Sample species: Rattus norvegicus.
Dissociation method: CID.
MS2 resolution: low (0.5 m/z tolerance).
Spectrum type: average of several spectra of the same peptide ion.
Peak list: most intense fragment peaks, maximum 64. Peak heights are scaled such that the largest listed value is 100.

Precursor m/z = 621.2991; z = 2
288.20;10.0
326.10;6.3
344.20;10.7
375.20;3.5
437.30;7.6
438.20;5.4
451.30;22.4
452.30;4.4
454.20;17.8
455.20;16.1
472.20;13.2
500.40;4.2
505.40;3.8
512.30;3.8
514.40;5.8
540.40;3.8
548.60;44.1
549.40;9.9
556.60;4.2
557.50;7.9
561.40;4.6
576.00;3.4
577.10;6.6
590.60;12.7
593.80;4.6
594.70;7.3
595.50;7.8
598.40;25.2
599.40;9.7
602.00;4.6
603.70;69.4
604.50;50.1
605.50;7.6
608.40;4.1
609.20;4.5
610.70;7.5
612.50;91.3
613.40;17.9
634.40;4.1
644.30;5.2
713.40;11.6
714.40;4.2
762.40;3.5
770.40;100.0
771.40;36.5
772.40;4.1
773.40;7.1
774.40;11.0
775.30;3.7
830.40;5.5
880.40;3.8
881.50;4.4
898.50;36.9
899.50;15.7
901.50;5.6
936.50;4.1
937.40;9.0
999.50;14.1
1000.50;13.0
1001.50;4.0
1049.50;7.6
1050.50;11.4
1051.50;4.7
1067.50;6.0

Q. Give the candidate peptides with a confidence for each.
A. AGNTQGDFYIR 99%

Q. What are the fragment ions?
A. 288.20 y2; 451.30 y3; 598.40 y4; 713.40 y5; 770.40 y6; 898.50 y7; 999.50 y8; 500.40 y8++; 344.20 b4; 472.20 b5; 644.30 b7; 1067.50 b10; 880.40 y7-H2O; 881.50 y7-NH3; 326.10 b4-H2O; 454.20 b5-H2O; 512.30 b6-NH3; 773.40 b8-H2O; 774.40 b8-NH3; 936.50 b9-H2O; 937.40 b9-NH3; 1049.50 b10-H2O; 1050.50 b10-NH3; 612.50 p-H2O++; 452.30 y3 iso1; 599.40 y4 iso1; 714.40 y5 iso1; 771.40 y6 iso1; 775.30 b8-NH3 iso1; 899.50 y7 iso1; 1051.50 b10-NH3 iso1

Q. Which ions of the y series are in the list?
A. y2, y3, y4, y5, y6, y7 and y8.

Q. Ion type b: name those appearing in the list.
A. b4, b5, b7 and b10.